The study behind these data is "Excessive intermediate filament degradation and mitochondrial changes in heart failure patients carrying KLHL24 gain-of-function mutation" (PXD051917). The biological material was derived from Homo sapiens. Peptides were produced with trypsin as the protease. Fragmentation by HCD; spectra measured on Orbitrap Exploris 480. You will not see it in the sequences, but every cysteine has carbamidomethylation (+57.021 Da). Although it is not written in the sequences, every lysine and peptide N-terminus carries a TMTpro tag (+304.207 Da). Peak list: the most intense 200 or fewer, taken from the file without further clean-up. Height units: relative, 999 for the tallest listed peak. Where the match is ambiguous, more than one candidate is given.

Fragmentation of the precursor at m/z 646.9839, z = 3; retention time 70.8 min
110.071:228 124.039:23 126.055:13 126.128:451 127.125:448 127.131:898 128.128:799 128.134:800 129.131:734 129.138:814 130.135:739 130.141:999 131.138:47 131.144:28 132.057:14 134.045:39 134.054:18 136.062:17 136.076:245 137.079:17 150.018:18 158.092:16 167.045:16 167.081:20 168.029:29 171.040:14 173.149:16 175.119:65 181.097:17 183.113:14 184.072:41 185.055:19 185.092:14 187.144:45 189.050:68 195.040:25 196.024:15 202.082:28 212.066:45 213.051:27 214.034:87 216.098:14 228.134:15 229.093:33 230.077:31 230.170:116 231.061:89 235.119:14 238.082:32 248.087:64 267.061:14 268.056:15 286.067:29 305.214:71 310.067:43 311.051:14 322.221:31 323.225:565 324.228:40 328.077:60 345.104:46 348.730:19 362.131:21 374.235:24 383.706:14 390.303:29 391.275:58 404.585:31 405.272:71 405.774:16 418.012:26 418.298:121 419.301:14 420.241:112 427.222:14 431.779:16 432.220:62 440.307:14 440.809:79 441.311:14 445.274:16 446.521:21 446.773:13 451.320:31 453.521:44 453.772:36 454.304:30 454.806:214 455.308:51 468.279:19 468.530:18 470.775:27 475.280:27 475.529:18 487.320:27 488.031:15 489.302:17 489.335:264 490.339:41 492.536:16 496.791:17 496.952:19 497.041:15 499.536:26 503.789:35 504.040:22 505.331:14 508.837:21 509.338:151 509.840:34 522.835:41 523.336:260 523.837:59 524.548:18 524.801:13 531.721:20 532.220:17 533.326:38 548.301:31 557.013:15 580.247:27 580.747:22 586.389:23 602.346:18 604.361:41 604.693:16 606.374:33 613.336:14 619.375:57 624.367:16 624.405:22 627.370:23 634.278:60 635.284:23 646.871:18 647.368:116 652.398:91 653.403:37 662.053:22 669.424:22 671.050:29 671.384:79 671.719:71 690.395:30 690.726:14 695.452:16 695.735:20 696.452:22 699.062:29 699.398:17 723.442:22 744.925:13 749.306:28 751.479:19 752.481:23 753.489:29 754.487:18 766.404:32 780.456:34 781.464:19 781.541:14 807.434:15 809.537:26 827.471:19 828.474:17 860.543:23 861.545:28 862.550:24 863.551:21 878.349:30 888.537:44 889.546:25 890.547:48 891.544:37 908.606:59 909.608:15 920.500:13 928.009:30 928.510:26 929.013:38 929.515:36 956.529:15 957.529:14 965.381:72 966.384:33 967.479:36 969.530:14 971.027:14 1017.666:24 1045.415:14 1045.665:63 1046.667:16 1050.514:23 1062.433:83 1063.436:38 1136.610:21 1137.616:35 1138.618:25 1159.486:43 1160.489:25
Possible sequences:
1. IAYQPPSEDSDQER 99%
Chemical formula: C76[13C]7H128N20[15N]2O31
Theoretical neutral mass: 1937.9291 Da
Share of listed intensity explained: 59%
Observed mass: 1937.930 Da
Residues whose order the peaks leave open: S10-D11, Q12-E13
Fragment annotation:
126.128  reporter
127.125  reporter
127.131  reporter
128.128  reporter
128.134  reporter
129.131  reporter
129.138  reporter
130.135  reporter
130.141  reporter
131.138  reporter
131.144  reporter
136.076  imm Y
137.079  imm Y iso1
158.092  y1-17
175.119  y1
305.214  intact tag
390.303  a1
418.298  b1
419.301  b1 iso1
432.220  y3
489.335  b2
490.339  b2 iso1
531.721  y9^2
532.220  y9^2 iso1
580.247  y10^2
580.747  y10^2 iso1
624.405  a3
634.278  y5
635.284  y5 iso1
652.398  b3
653.403  b3 iso1
749.306  y6
780.456  b4
781.464  b4 iso1
878.349  y7
965.381  y8
966.384  y8 iso1
1045.415  y9-17
1062.433  y9
1063.436  y9 iso1
1159.486  y10
1160.489  y10 iso1